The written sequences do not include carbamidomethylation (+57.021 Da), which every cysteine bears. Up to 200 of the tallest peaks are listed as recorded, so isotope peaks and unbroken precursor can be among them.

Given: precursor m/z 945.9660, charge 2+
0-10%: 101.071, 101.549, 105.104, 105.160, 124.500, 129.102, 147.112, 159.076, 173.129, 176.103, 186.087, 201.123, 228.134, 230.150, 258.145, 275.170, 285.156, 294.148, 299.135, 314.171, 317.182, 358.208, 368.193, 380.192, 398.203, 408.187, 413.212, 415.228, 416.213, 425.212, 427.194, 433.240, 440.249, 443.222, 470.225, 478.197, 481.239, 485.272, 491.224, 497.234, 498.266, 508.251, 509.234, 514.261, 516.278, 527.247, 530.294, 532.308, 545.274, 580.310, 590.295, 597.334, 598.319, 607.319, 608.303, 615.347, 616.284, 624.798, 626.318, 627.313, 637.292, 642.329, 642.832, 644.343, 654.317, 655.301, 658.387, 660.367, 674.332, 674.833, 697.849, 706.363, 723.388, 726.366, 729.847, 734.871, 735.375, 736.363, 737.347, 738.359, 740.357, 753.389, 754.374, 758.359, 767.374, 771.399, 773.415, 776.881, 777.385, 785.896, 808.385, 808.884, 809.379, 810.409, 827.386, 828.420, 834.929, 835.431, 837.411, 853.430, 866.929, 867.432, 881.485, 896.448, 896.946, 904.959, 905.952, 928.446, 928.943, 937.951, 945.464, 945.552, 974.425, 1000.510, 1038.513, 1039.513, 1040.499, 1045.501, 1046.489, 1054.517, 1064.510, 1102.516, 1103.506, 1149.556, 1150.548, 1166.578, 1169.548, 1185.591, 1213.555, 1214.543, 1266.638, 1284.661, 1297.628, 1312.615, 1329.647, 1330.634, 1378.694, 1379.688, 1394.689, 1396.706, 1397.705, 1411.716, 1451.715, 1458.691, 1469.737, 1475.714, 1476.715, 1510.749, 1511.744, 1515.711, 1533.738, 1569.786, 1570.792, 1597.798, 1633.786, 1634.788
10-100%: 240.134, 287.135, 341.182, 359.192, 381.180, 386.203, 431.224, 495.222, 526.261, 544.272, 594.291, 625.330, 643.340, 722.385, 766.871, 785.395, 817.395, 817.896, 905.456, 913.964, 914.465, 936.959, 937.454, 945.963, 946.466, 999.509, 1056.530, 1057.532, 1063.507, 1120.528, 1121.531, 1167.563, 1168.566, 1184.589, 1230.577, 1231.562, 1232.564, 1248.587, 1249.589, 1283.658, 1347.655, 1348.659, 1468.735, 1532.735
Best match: GTVTGQVQGPEDKVNSM(ox)K
Estimated probability: 99%
Also possible: none
Mods: oxidation on M17; Calculated mass: 1889.9153 Da; Error: +1.1 ppm; Explained intensity: 83%; Backbone bonds with an ion: 15 of 17; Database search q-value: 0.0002; Protein's organism: Homo sapiens; Measured neutral mass: 1889.917 Da
Explained peaks:
y1 +K	147.112
y2 +M(ox)	294.148
y3 +S	381.180
y4 +N	495.222
y5 +V	594.291
y6 +K	722.385
y7 +D	837.411
y9 +PE	1063.507
y10 +G	1120.528
y11 +Q	1248.587
y11++	624.798
y12 +V	1347.655
y12++	674.332
y13 +Q	1475.714
y13++	738.359
y14 +G	1532.735
y14++	766.871
y15 +T	1633.786
y15++	817.395
y16++ +V	866.929
b2 +GT	159.076
b3 +V	258.145
b4 +T	359.192
b5 +G	416.213
b6 +Q	544.272
b7 +V	643.340
b8 +Q	771.399
b9 +G	828.420
b11 +PE	1054.517
b12 +D	1169.548
b13 +K	1297.628
b14 +V	1396.706
b15 +N	1510.749
y1-H2O	129.102
y3-CH4SO	317.182
y4-CH4SO	431.224
y4-NH3	478.197
y5-CH4SO	530.294
y6-CH4SO	658.387
y7-CH4SO	773.415
y9-CH4SO	999.509
y9-H2O	1045.501
y9-NH3	1046.489
y10-CH4SO	1056.530
y10-H2O	1102.516
y10-NH3	1103.506
y11-CH4SO	1184.589
y11-H2O	1230.577
y11-NH3	1231.562
y11-NH3++	616.284
y12-CH4SO	1283.658
y12-H2O	1329.647
y12-NH3	1330.634
y12-CH4SO++	642.329
y13-CH4SO	1411.716
y13-NH3	1458.691
y13-CH4SO++	706.363
y13-NH3++	729.847
y14-CH4SO	1468.735
y14-NH3	1515.711
y14-CH4SO++	734.871
y14-NH3++	758.359
y15-CH4SO	1569.786
y15-CH4SO++	785.395
y15-H2O++	808.385
y15-NH3++	808.884
y16-CH4SO++	834.929
b3-H2O	240.134
b4-H2O	341.182
b5-H2O	398.203
b6-H2O	526.261
b6-NH3	527.247
b7-H2O	625.330
b7-NH3	626.318
b8-H2O	753.389
b8-NH3	754.374
b9-H2O	810.409
b14-H2O	1378.694
a3	230.150
a6	516.278
a7	615.347
precursor-CH4SO++	913.964
precursor-H2O++	936.959
precursor-NH3++	937.454
precursor++	945.963
internal TV-CO	173.129
internal GQ	186.087
internal TV	201.123
internal QV	228.134
internal GQV	285.156
internal TGQ	287.135
internal VTGQ	386.203
internal GQVQ	413.212
internal PEDK	470.225
imm. Q	101.071
b6 isotope	545.274
y12-CH4SO++ isotope	642.832
b7 isotope	644.343
y12++ isotope	674.833
y6 isotope	723.388
y14-CH4SO++ isotope	735.375
y14++ isotope	767.374
y15-CH4SO++ isotope	785.896
y15-NH3++ isotope	809.379
y15++ isotope	817.896
y16-CH4SO++ isotope	835.431
y16++ isotope	867.432
precursor-CH4SO++ isotope	914.465
precursor-NH3++ isotope	937.951
precursor++ isotope	946.466
y9-CH4SO isotope	1000.510
y10-CH4SO isotope	1057.532
y9 isotope	1064.510
y10 isotope	1121.531
y11-CH4SO isotope	1185.591
y11-NH3 isotope	1232.564
y11 isotope	1249.589
y12-CH4SO isotope	1284.661
y12 isotope	1348.659
b14-H2O isotope	1379.688
b14 isotope	1397.705
y14-CH4SO isotope	1469.737
y13 isotope	1476.715
b15 isotope	1511.744
y14 isotope	1533.738
y15-CH4SO isotope	1570.792
y15 isotope	1634.788

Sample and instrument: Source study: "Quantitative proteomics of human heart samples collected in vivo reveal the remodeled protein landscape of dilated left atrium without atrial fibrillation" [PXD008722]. The analysed material came from Homo sapiens. Enzyme used for proteolysis: trypsin. Fragmentation: HCD; instrument: Q Exactive.